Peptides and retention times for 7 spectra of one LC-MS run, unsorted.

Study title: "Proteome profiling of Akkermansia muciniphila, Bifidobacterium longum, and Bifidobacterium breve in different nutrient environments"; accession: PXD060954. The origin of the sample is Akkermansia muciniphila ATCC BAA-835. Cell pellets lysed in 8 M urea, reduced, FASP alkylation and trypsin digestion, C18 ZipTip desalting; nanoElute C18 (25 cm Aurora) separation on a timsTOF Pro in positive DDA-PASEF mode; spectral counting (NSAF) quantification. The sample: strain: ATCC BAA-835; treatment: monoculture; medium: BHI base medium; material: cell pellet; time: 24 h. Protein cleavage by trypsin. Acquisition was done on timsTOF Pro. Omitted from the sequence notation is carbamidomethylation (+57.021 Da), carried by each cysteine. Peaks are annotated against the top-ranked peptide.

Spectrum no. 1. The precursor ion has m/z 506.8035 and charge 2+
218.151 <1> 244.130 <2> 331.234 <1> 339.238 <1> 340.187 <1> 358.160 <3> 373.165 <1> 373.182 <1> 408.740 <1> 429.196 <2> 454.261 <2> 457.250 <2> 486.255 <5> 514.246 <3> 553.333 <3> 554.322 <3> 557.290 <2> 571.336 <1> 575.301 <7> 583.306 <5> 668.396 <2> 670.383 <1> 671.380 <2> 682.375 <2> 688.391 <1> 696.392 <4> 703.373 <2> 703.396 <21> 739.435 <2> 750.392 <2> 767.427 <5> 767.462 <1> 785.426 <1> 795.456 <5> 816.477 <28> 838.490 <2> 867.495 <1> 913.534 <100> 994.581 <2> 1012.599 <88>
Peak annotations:
y2 +AK	218.151
y3 +L	331.234
y5 +DE	575.301
y6 +K	703.396
y7 +L	816.477
y7 2+	408.740
y8 +P	913.534
b5	553.333
b6 +E	682.375
b7 +L	795.456
y5-H2O	557.290
a7	767.462
precursor	1012.599
int. KD	244.130
int. PLK	339.238
int. DEL	358.160
int. DELA	429.196
int. LKDE	486.255
int. PLKDE	583.306
int. PLKDEL	696.392
Possible identities:
#1 VPLKDELAK | 0.99
RT: 10.6 min

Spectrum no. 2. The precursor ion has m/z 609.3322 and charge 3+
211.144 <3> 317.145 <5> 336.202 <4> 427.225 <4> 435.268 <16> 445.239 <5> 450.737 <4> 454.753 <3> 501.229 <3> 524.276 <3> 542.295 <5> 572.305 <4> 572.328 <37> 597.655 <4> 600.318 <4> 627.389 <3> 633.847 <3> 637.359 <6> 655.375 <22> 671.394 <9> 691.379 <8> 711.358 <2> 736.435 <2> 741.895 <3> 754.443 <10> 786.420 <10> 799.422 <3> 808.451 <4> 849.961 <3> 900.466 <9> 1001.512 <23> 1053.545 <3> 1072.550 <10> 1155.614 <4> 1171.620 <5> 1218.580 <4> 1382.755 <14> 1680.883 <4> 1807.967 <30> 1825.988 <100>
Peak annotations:
y3 +FLR	435.268
y4 +H	572.328
y5 +V	671.394
y5 2+	336.202
y6 +D	786.420
y7 +N	900.466
y7 2+	450.737
y8 +T	1001.512
y9 +A	1072.550
y10 +V	1171.620
y12 2+ +PI	691.379
b4	445.239
b5 +P	542.295
b6 +I	655.375
b7 +V	754.443
y11-H2O 2+	633.847
b4-H2O	427.225
b5-H2O	524.276
b6-H2O	637.359
b7-H2O	736.435
b8-NH3	808.451
precursor	1825.988
int. PI	211.144
int. TNT	317.145
Possible identities:
#1 KTNTPIVATNDVHFLR | 0.99
RT: 15.5 min

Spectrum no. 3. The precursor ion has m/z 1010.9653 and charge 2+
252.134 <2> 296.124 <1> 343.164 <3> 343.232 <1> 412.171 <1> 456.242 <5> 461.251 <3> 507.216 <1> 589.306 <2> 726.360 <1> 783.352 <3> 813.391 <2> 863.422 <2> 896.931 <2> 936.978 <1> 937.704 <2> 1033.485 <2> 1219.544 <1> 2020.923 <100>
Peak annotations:
y4	461.251
y5 +Q	589.306
y6 +H	726.360
y7 +S	813.391
y9 +GY	1033.485
y10 +W	1219.544
y13 2+ +SCV	783.352
b3 +NDL	343.164
b4 +L	456.242
precursor	2020.923
Possible identities:
#1 NDLLSCVWGYSHQAQSR | 0.99
RT: 19.5 min

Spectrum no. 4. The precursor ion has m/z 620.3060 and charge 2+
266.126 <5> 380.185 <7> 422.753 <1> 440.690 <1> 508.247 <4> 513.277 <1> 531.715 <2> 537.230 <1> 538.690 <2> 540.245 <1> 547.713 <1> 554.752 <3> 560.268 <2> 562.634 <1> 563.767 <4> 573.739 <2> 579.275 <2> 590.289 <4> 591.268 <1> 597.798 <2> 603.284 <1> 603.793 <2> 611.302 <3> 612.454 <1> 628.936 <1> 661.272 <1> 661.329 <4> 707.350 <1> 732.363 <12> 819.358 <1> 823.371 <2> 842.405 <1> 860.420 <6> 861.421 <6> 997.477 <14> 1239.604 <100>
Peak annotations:
y5	590.289
y6 +A	661.329
y7 +A	732.363
y8 +Q	860.420
y9 +H	997.477
y10 2+ +E	563.767
b4	508.247
b7 +AAG	707.350
y8-H2O	842.405
y10-H2O 2+	554.752
b8-NH3	819.358
precursor-H2O 2+	611.302
precursor	1239.604
y8 iso1	861.421
Possible identities:
#1 LEHQAAGETQR | 0.99
RT: 4.7 min

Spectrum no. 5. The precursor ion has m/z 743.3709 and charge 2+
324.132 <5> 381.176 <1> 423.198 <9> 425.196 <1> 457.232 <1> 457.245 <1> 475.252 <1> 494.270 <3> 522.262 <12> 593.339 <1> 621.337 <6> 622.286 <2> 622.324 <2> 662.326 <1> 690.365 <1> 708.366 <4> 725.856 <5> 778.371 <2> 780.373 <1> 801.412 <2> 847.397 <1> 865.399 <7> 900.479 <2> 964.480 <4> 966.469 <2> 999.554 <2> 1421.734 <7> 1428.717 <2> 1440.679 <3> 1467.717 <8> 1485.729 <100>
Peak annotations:
y4	475.252
y5 +M[+15.9949]	622.286
y7 +GV	778.371
y8 +S	865.399
y9 +V	964.480
y13	1428.717
b3 +GHE	324.132
b4 +V	423.198
b5 +V	522.262
b6 +V	621.337
b7 +S	708.366
y4-H2O	457.245
y7-NH3 2+	381.176
y8-CH4SO	801.412
y8-H2O	847.397
y9-CH4SO	900.479
b7-H2O	690.365
a5	494.270
a6	593.339
precursor	1485.729
Possible identities:
#1 GHEVVVSGVM[+15.9949]EQAK | 0.99
RT: 9.6 min

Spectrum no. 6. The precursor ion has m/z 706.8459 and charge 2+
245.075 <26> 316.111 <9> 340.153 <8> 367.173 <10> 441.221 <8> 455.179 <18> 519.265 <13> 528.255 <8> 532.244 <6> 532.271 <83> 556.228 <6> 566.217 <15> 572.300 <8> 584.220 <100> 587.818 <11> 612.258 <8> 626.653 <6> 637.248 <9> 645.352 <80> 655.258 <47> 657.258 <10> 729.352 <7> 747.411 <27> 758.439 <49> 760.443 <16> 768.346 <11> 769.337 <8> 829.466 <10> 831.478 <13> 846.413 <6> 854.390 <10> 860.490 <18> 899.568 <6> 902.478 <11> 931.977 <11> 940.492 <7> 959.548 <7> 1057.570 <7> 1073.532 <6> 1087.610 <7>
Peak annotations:
y4	532.271
y5 +I	645.352
y6 +L	758.439
y7 +A	829.466
y9 +DE	1073.532
b3 +[-17.0265]-QEV	340.153
b4 +D	455.179
b5 +E	584.220
b6 +A	655.258
b7 +L	768.346
y8-H2O	940.492
b5-H2O	566.217
b6-H2O	637.248
a5	556.228
int. DE	245.075
Possible identities:
#1 [-17.0265]-QEVDEALIDELR | 0.99
RT: 22.7 min

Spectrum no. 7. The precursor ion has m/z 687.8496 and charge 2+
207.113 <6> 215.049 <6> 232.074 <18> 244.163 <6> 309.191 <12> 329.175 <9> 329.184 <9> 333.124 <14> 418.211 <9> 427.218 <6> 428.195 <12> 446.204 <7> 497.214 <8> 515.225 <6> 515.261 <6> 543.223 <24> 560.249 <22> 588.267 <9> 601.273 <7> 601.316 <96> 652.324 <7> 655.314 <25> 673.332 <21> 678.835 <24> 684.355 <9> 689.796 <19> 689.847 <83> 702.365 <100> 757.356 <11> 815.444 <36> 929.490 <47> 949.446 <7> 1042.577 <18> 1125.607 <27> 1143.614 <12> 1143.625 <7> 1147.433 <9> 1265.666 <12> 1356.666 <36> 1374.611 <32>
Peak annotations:
y5	601.316
y6 +T	702.365
y7 +I	815.444
y8 +N	929.490
y9 +L	1042.577
y10 +T	1143.625
y11 2+ +C	652.324
b2 +AC	232.074
b3 +T	333.124
b4 +L	446.204
b5 +N	560.249
b6 +I	673.332
y6-H2O	684.355
y10-H2O	1125.607
b4-H2O	428.195
b5-NH3	543.223
b6-H2O	655.314
b7-NH3	757.356
a4	418.211
precursor-H2O 2+	678.835
int. TLN	329.184
int. TPLD	427.218
Possible identities:
#1 ACTLNITPLDEK | 0.99
RT: 16.7 min